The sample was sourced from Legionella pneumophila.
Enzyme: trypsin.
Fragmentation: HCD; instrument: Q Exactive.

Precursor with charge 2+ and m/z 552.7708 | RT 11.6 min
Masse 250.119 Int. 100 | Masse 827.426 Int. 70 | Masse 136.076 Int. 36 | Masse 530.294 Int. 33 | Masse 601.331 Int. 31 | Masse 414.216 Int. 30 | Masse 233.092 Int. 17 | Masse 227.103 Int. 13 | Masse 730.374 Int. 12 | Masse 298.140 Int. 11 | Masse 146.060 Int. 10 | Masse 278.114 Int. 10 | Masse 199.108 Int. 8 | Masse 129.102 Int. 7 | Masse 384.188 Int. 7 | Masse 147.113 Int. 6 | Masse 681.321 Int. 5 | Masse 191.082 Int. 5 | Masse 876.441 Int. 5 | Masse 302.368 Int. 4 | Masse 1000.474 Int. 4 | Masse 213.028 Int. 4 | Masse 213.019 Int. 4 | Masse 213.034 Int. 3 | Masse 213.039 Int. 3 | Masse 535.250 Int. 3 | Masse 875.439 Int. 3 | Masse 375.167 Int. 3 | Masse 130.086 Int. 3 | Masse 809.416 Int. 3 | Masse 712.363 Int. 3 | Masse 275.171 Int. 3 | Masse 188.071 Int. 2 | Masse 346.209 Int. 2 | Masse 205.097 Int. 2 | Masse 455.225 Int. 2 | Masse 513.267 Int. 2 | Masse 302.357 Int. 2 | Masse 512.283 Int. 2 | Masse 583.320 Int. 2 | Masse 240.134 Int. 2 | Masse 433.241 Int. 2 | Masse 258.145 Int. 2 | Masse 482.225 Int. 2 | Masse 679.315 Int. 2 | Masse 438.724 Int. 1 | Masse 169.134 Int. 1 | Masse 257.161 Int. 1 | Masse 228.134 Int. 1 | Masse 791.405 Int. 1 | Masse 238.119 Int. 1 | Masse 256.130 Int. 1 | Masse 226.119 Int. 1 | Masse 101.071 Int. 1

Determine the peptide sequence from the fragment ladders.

In neutral form, the 2+ precursor at m/z 552.7708 has a mass of 1103.527 Da.

y series from the C-terminal end, starting value H2O + H+ (19.018):
y1 147.113: +128.095 = K
y2 275.171: +128.058 = Q
y3 346.209: +71.038 = A
y4 433.241: +87.032 = S
y5 530.294: +97.053 = P
y6 601.331: +71.037 = A
y7 730.374: +129.043 = possibly E
y8 827.426: +97.052 = P
Last y ion to whole peptide (MH+): 277.11 = maybe N + Y; order not shown

The b ladder begins at 1.007 (a proton) and is read from the N-terminus:
b2 278.114: +277.107 = maybe N + Y; order not shown
b3 375.167: +97.053 = P

Putting the steps together: (277.107 Da)P(129.043 Da)APSAQK. This is not a full sequence.

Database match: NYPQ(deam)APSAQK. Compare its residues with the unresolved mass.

NY accounts for the 277.107 gap (calc. 277.106).
Q(deam) accounts for the 129.043 gap (calc. 129.043).
Peptide mass: 1103.525 Da (calculated).

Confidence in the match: high
Peak labels:
mz,ion
101.071,Imm-Q
129.102,y1-H2O
130.086,y1-NH3
136.076,Imm-Y
147.113,y1
199.108,int PQ(deam)-CO
227.103,int PQ(deam)
238.119,int APS-H2O
250.119,a2
256.130,int APS
257.161,y2-H2O
258.145,y2-NH3
275.171,y2
278.114,b2
298.140,int PQ(deam)A
346.209,y3
375.167,b3
384.188,int PSAQ
414.216,y8²⁺
433.241,y4
482.225,int PQ(deam)APS
512.283,y5-H2O
513.267,y5-NH3
530.294,y5
583.320,y6-H2O
601.331,y6
712.363,y7-H2O
730.374,y7
809.416,y8-H2O
827.426,y8